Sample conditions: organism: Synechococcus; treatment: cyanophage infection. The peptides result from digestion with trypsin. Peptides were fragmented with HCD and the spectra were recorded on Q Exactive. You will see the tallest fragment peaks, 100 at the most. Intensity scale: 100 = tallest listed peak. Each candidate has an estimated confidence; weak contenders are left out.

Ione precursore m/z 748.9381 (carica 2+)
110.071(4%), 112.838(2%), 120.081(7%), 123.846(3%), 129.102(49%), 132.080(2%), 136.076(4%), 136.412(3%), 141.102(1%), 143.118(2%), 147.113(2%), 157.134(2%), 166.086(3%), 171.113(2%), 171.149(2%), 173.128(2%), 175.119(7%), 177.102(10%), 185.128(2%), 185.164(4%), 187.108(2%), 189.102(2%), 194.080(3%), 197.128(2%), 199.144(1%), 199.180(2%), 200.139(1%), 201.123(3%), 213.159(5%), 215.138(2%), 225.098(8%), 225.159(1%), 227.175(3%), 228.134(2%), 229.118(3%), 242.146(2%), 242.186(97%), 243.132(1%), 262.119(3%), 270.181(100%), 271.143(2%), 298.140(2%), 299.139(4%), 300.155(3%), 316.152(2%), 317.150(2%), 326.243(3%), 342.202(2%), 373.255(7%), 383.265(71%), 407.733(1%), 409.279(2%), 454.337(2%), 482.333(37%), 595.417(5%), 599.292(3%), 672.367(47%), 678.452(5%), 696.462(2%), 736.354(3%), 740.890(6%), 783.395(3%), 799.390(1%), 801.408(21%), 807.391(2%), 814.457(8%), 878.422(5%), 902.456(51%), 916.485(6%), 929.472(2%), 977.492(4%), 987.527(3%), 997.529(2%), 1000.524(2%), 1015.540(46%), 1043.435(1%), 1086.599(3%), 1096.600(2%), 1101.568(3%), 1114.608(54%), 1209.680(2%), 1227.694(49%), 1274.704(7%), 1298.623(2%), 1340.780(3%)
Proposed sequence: (+57.02)-VLIVLTEPSDVVR
Confidence: favoured
Neutral mass: 1495.862 Da
Interpreted peaks:
mz,ion
129.10,a1
171.15,VV-CO internal
175.12,y1
185.16,IV-CO internal
197.13,LT-H2O internal
199.14,VV internal
199.18,LI-CO internal
213.16,IV internal
215.14,LT internal
227.18,LI internal
242.19,a2
270.18,b2
326.24,LIV internal
373.26,y3
383.27,b3
454.34,a4
482.33,b4
595.42,b5
672.37,y6
678.45,b6-H2O
696.46,b6
783.40,y7-H2O
801.41,y7
902.46,y8
997.53,y9-H2O
1015.54,y9
1096.60,y10-H2O
1114.61,y10
1209.68,y11-H2O
1227.69,y11
1340.78,y12